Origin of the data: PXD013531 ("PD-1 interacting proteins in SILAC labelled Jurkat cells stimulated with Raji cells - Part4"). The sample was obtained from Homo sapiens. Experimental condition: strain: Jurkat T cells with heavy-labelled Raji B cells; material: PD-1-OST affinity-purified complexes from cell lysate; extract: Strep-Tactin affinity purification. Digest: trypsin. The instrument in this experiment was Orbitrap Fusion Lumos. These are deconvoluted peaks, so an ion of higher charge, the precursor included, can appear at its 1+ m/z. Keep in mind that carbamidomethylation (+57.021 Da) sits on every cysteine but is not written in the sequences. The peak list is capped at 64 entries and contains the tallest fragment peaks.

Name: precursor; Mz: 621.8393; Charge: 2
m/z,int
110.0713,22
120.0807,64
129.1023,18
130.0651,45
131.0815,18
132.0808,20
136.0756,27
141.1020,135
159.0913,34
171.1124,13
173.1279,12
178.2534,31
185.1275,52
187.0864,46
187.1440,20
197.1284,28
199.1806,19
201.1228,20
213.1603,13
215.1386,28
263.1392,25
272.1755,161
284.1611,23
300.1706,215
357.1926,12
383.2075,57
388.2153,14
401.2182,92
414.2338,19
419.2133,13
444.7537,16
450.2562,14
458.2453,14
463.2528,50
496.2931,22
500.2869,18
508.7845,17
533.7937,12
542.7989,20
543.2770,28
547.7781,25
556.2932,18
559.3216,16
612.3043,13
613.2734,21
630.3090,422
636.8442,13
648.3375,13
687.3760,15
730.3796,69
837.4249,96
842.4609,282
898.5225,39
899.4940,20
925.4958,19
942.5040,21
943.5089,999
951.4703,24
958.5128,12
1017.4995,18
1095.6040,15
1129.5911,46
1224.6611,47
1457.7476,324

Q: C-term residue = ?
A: That is arginine (R).

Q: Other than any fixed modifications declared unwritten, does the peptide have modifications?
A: Yes. Modification(s): a heavy SILAC label on R10.

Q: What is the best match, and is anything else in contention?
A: LWTLVSEQTR(+10)
ID confidence: firm
Also possible: n/a

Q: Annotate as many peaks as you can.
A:
ion	m/z
Imm-W	159.0913
y1	185.1275
int TL-CO	187.1440
int TL-H2O	197.1284
int LV	213.1603
int TL	215.1386
a2	272.1755
b2	300.1706
b3-H2O	383.2075
b3	401.2182
y3	414.2338
y8-H2O^2	463.2528
b4-H2O	496.2931
int WTLV	500.2869
y4	543.2770
y9-H2O^2	556.2932
y5-H2O	612.3043
y5	630.3090
y7	842.4609
y8-H2O	925.4958
y8	943.5089
y9	1129.5911

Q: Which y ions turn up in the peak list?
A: y1, y3, y4, y5, y7, y8 and y9.

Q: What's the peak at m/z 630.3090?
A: The annotation at m/z 630.3090 is y5, which stands for the last 5 residues (SEQTR), charge 1+.